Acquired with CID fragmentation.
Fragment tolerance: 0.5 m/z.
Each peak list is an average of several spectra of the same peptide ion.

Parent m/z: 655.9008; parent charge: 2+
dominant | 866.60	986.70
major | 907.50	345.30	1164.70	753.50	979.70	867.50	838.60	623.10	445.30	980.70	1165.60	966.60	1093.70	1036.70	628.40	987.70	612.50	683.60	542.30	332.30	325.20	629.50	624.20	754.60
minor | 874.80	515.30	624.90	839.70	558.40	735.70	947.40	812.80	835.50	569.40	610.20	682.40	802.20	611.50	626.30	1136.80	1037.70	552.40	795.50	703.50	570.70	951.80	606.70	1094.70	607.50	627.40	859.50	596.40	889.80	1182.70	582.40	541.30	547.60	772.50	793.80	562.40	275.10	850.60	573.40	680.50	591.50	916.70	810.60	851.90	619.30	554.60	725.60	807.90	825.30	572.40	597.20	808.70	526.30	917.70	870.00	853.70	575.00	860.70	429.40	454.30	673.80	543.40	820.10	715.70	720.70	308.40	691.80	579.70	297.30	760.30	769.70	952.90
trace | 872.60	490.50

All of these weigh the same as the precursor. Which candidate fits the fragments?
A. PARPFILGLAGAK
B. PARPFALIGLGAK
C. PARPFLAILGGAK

Best fit: C

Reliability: almost certain
Marked peaks: 866.60 (b8) | 986.70 (y10) | 1164.70 (b12) | 753.50 (b7) | 979.70 (b9) | 867.50 (b8+i) | 445.30 (y5) | 980.70 (b9+i) | 1165.60 (b12+i) | 1093.70 (b11) | 1036.70 (b10) | 987.70 (y10+i) | 332.30 (y4) | 325.20 (b3) | 629.50 (y7) | 754.60 (b7+i) | 558.40 (y6) | 569.40 (b5) | 682.40 (b6) | 1037.70 (b10+i) | 552.40 (b5-NH3) | 1094.70 (b11+i) | 275.10 (y3) | 297.30 (a3) | 872.60 (y9-NH3)